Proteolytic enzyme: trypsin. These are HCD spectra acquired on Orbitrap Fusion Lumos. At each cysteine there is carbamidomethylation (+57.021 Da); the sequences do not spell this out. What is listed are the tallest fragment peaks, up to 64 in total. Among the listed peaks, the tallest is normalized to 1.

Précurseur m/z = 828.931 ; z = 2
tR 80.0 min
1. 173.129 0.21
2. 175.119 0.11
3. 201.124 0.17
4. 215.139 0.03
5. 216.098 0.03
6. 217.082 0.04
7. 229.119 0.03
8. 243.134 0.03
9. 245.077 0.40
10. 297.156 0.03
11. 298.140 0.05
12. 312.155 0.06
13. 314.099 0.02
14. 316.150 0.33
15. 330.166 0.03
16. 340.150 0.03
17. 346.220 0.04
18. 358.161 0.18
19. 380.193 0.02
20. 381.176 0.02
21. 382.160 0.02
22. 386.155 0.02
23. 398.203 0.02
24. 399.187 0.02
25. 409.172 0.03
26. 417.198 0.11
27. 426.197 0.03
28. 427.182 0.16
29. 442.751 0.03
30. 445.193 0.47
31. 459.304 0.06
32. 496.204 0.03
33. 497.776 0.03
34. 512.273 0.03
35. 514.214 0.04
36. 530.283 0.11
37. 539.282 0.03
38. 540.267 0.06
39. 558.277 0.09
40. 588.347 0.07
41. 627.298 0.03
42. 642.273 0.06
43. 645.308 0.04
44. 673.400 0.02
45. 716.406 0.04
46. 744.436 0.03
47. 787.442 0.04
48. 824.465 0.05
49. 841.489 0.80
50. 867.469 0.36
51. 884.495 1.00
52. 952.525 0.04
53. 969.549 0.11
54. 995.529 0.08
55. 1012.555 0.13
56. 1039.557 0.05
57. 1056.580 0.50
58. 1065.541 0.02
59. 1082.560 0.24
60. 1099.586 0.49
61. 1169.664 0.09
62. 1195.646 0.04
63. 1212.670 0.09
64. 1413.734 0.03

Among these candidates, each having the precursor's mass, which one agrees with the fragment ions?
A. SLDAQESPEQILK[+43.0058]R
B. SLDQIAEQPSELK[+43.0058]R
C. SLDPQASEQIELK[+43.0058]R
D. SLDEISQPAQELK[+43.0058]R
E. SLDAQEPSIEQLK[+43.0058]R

Candidate D, SLDEISQPAQELK[+43.0058]R.

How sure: 0.90
Interpreted peaks:
884.495,y7+
1099.586,y9+
445.193,b4+
245.077,int. DE
867.469,y7-NH3+
316.150,b3+
1082.560,y9-NH3+
173.129,a2+
358.161,int. LDE
201.124,b2+
427.182,b4-H2O+
1012.555,y8+
530.283,a5+
175.119,y1+
417.198,a4+
558.277,b5+
1212.670,y10+
995.529,y8-NH3+
588.347,y4+
540.267,b5-H2O+
459.304,y3+
312.155,int. EIS-H2O
298.140,b3-H2O+
716.406,y5+
787.442,y6+
217.082,int. DE-CO
346.220,y2+
645.308,b6+
1195.646,y10-NH3+
330.166,int. EIS
216.098,int. SQ
426.197,int. PAQE
229.119,int. LD
627.298,b6-H2O+
297.156,int. QPA
497.776,y8-H2O++
442.751,y7++
215.139,int. EI-CO
243.134,int. EI
539.282,int. PAQEL
340.150,int. LDE-H2O